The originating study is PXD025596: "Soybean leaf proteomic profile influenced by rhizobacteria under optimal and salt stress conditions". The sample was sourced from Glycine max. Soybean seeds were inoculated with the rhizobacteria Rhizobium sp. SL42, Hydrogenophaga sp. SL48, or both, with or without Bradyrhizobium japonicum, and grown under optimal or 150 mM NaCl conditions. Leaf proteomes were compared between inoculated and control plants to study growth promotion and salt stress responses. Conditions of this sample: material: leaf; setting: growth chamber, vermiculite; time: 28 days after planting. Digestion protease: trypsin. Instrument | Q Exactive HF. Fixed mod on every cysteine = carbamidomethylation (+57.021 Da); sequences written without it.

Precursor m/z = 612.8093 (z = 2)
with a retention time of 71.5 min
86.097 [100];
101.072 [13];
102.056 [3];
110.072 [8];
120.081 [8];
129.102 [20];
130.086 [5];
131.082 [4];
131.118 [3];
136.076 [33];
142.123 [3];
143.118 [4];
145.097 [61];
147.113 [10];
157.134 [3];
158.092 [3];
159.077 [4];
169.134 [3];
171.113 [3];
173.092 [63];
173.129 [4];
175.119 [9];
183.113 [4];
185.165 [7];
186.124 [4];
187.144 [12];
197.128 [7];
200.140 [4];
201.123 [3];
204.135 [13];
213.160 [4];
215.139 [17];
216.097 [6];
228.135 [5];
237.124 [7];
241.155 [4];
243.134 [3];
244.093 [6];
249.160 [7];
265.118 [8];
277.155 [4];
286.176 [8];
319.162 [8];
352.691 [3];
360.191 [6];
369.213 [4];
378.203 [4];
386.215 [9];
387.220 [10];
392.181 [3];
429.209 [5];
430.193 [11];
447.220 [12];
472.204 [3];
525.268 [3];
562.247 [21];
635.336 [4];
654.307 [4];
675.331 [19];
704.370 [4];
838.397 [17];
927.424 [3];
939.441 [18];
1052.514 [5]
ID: TALTYLDQDGK (prob. 0.99)
Molecular formula: C53H85N13O20; Calculated mass: 1223.6034 Da; Precursor error: +0.5 ppm; Neutral mass: 1223.604 Da; Order taken from the database: T1-A2
Fragment matches: 147.113 -> y1; 204.135 -> y2; 319.162 -> y3; 447.220 -> y4; 562.247 -> y5; 675.331 -> y6; 838.397 -> y7; 939.441 -> y8; 173.092 -> b2; 286.176 -> b3; 387.220 -> b4; 129.102 -> y1-H2O; 130.086 -> y1-NH3; 186.124 -> y2-H2O; 429.209 -> y4-H2O; 430.193 -> y4-NH3; 369.213 -> b4-H2O; 145.097 -> a2; 187.144 -> internal LT-CO; 197.128 -> internal LT-H2O; 215.139 -> internal LT; 216.097 -> internal DQ-CO; 237.124 -> internal TY-CO; 244.093 -> internal DQ; 249.160 -> internal YL-CO; 265.118 -> internal TY; 277.155 -> internal YL; 360.191 -> internal LTY-H2O; 378.203 -> internal LTY; 392.181 -> internal YLD; 472.204 -> internal LDQD; 86.097 -> imm. L/I; 101.072 -> imm. Q; 136.076 -> imm. Y